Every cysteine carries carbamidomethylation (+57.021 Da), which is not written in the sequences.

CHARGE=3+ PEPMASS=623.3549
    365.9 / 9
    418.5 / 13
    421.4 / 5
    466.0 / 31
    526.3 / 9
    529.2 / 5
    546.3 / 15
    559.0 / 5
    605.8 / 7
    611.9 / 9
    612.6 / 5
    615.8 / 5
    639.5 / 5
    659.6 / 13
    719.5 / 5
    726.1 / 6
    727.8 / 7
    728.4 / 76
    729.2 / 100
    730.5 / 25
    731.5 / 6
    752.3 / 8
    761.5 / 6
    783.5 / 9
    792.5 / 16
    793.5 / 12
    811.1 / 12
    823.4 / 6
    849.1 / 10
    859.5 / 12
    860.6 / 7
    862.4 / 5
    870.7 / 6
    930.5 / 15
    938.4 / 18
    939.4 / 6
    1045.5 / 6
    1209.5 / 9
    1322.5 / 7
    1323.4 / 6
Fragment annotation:
546.3 → y5
659.6 → y6 +L
730.5 → y7 +A
365.9 → y7^2
859.5 → y8 +E
930.5 → y9 +A
466.0 → y9^2
1045.5 → y10 +D
559.0 → y11^2 +A
615.8 → y12^2 +I
728.4 → y14^2 +PE
792.5 → y15^2 +K
849.1 → y16^2 +L
639.5 → b6
823.4 → b8 +IA
938.4 → b9 +D
1209.5 → b12 +AEA
605.8 → b12^2
726.1 → b14^2 +LK
761.5 → b15^2 +A
811.1 → b16^2 +V
529.2 → y5-17
719.5 → y14-18^2
783.5 → y15-18^2
752.3 → b7 or b15-18^2
731.5 → y7 M+1
860.6 → y8 M+1
939.4 → b9 M+1
Candidate peptides: {"GNLKPEIADAEALKAVTK": "99%"}
Mods: none
Calculated monoisotopic mass: 1867.0415 Da
Explained intensity: 66%
Cleavages seen: 14 of 17
Protein: Aldehyde ferredoxin oxidoreductase family protein (FXB42_01365, A0A5D0WVH4)
Position in protein: 203-220
Precursor neutral mass: 1867.043 Da

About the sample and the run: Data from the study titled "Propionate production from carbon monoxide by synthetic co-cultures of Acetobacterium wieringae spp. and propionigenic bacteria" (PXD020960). Species listed for the study: Acetobacterium wieringae and Anaerotignum neopropionicum DSM 3847. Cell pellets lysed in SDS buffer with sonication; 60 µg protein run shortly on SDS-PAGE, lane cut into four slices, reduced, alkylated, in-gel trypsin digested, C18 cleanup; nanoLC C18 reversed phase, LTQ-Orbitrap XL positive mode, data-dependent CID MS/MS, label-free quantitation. Recorded for this sample: strain: Acetobacterium wieringae strain JM + Anaerotignum neopropionicum DSM 3847; material: cell pellet; treatment: carbon monoxide with 20 mM acetate; medium: basal medium with 1 mM formate, 0.1 g/L yeast extract, 20 mM acetate, CO/N2/CO2 (50:30:20) headspace; time: day 4; extract: SDS lysate, in-gel trypsin digest; fraction: gel slice 2. Peptides were generated by digestion with trypsin. Tandem mass spectra were obtained by CID. Fragments were measured at unit resolution, so match them within 0.5 m/z.